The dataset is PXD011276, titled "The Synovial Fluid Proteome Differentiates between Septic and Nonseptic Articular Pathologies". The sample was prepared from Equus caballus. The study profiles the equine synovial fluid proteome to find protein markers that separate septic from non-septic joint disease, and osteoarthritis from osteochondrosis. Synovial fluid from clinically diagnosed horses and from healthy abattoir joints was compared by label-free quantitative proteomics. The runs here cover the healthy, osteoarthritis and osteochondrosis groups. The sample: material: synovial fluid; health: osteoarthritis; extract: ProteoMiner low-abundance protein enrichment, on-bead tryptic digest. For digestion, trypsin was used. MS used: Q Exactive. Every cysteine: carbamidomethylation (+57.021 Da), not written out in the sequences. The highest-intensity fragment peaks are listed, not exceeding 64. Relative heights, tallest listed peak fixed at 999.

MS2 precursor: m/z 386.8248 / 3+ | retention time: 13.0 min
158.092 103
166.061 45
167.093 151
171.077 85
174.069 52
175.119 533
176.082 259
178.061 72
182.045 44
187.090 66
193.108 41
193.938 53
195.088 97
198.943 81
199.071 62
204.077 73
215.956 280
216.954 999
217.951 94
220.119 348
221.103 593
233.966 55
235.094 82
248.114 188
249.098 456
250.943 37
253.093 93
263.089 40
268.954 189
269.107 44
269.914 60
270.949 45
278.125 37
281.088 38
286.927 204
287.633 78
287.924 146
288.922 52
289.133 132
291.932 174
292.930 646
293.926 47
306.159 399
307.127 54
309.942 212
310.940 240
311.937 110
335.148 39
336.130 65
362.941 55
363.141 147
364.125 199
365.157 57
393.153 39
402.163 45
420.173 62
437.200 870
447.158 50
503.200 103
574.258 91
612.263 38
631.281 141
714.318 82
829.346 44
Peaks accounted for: y1 = 175.119; y2 = 306.159; y3 = 437.200; y4 = 574.258; y4++ = 287.633; y5 = 631.281; y1-NH3 = 158.092; y2-NH3 = 289.133; y3-NH3 = 420.173; y6-CH4SO = 714.318; y7-CH4SO = 829.346; b2-H2O = 248.114; b2-NH3 = 249.098; b3-H2O = 363.141; b3-NH3 = 364.125
Putative IDs:
  QHDM[Oxidation]GHMMR [confident]
Modified residues: oxidation on M4
Theoretical neutral mass: 1157.4529 Da
Matched intensity: 35%
Bond coverage: 5 of 8
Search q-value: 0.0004
Precursor neutral mass: 1157.453 Da
Residues the ladder does not order: Q1-M4